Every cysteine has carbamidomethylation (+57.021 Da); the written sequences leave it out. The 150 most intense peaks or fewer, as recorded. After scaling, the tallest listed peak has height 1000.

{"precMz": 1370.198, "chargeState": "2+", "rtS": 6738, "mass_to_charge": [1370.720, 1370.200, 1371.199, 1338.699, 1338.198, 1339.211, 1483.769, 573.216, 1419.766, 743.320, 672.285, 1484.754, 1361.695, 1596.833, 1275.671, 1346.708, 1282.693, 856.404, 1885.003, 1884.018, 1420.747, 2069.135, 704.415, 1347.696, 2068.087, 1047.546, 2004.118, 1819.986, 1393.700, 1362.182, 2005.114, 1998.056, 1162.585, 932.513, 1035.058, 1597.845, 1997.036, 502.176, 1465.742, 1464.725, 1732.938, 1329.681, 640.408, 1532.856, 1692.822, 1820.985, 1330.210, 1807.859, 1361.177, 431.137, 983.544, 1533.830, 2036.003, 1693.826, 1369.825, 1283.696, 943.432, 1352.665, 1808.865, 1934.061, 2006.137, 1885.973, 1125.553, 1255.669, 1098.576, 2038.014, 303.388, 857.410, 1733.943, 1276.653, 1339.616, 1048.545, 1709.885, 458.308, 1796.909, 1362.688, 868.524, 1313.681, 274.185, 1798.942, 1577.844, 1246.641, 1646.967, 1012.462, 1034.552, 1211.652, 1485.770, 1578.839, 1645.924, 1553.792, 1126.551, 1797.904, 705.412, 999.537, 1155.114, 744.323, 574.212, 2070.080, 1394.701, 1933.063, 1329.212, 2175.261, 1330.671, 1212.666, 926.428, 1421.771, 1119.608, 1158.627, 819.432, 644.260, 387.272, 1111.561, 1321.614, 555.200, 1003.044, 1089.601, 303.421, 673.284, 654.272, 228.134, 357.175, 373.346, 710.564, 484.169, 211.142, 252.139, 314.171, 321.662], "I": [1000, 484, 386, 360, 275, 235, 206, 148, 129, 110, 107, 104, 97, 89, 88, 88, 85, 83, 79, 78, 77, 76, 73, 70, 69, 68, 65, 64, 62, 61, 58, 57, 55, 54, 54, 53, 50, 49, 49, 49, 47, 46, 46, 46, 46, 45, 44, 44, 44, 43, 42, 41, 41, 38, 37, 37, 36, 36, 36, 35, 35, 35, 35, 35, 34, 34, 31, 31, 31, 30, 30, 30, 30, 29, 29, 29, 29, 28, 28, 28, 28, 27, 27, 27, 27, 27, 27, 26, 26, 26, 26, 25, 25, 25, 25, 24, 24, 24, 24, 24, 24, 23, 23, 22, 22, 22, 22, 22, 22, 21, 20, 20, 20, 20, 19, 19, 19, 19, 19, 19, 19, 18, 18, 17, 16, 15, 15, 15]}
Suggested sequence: DDEAAAVALSSLIHALDDLDM(ox)VAIVR
Probability correct: 99%
PTMs: oxidation on M21
Matched intensity: 59%
Bond coverage: 19 of 25
Organism: Homo sapiens
Precursor neutral mass: 2738.381 Da
Residues the ladder does not order: D1-A4, S11-L12, M21-V22, V25-R26
Interpreted peaks:
274.19	y(2)
387.27	y(3)
431.14	b(4)
458.31	y(4)
484.17	b(5)-H2O
502.18	b(5)
555.20	b(6)-H2O
573.22	b(6)
640.41	y(6)-CH4SO
654.27	b(7)-H2O
672.29	b(7)
673.28	b(7) 13C
704.42	y(6)
743.32	b(8)
744.32	b(8) 13C
819.43	y(7)
856.40	b(9)
857.41	b(9) 13C
868.52	y(8)-CH4SO
932.51	y(8)
943.43	b(10)
983.54	y(9)-CH4SO
1012.46	b(11)-H2O
1034.55	y(19)++
1035.06	y(19)++ 13C
1047.55	y(9)
1048.55	y(9) 13C
1098.58	y(10)-CH4SO
1119.61	y(21)++
1125.55	b(12)-H2O
1126.55	b(12)-H2O 13C
1155.11	y(22)++
1162.59	y(10)
1211.65	y(11)-CH4SO
1212.67	y(11)-CH4SO 13C
1246.64	y(24)-NH3++
1275.67	y(11)
1282.69	y(12)-CH4SO
1283.70	y(12)-CH4SO 13C
1329.68	y(12)-NH3
1338.20	p-CH4SO++
1338.70	p-CH4SO++ 13C
1339.21	p-CH4SO++ 13C2
1346.71	y(12)
1361.18	p-H2O++
1361.70	p-NH3++
1370.20	p++
1393.70	b(14)
1394.70	b(14) 13C
1464.73	b(15)
1465.74	y(13)-H2O
1483.77	y(13)
1577.84	b(16)
1578.84	b(16) 13C
1596.83	y(14)
1597.85	y(14) 13C
1645.92	y(15)-CH4SO
1692.82	b(17)
1693.83	b(17) 13C
1807.86	b(18)
1808.87	b(18) 13C
1819.99	y(17)-CH4SO
1820.99	y(17)-CH4SO 13C
1884.02	y(17)
1933.06	y(18)-CH4SO
1934.06	y(18)-CH4SO 13C
1997.04	y(18)
1998.06	y(18) 13C
2004.12	y(19)-CH4SO
2005.11	y(19)-CH4SO 13C
2036.00	b(20)
2068.09	y(19)

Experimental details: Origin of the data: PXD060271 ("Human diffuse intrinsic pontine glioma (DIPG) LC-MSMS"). Source organism: Homo sapiens. The sample: material: cells; extract: anti-Flag immunoprecipitation. Digestion was done with trypsin. Instrument = Q Exactive HF; fragmentation = HCD.